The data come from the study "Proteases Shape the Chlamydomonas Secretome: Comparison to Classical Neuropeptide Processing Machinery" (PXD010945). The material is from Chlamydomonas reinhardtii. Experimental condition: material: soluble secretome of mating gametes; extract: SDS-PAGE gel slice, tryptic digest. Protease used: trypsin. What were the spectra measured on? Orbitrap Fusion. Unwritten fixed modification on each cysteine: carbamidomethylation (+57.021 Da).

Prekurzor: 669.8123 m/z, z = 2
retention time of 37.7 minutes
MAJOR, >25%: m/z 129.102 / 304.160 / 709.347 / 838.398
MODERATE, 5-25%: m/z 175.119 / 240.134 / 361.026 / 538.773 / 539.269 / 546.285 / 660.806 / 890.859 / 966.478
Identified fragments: 175.119: y1 +R; 304.160: y2 +E; 546.285: y4 +LE; 709.347: y5 +Y; 838.398: y6 +E; 966.478: y7 +K; 538.773: y8-H2O 2+; 539.269: y8-NH3 2+; 660.806: parent-H2O 2+
Peptide: EDQKEYLEER
Chance of being right: 99%
Other contenders: none
Monoisotopic mass: 1337.6099 Da
Precursor mass error: +0.1 ppm
From protein: Histidine kinase/HSP90-like ATPase domain-containing protein (CHLRE_09g386750v5, A8J1U1)